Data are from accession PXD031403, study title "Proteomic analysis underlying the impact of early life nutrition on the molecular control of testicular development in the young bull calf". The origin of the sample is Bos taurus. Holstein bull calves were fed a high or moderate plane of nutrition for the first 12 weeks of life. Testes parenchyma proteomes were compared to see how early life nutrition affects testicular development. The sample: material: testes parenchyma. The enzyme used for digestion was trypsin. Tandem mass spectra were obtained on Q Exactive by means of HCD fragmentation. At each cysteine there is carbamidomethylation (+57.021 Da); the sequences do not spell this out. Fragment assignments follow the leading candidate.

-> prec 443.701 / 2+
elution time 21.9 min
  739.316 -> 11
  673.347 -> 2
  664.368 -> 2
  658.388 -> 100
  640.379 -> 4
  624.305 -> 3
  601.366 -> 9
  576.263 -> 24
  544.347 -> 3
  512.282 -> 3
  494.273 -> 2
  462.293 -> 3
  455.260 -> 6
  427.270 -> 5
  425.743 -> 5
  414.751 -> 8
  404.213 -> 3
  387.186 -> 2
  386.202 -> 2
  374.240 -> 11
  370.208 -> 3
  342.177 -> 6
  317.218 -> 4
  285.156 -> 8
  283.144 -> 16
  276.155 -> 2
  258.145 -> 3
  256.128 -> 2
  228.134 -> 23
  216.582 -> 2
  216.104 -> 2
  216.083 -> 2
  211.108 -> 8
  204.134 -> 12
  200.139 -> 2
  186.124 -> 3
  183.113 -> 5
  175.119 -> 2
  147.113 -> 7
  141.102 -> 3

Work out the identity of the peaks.
147.11 [y1 +K], 276.16 [y2 +E], 404.21 [y3 +Q], 576.26 [y5 +GD], 258.15 [y2-H2O], 386.20 [y3-H2O], 387.19 [y3-NH3], 283.14 [a2]

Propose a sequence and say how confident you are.
1. FYGDQEK, confident

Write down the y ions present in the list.
y1, y2, y3 and y5.

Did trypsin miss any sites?
No.

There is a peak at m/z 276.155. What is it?
The ion y2 gives the peak at m/z 276.155; it corresponds to the last 2 residues (EK), charge 1+.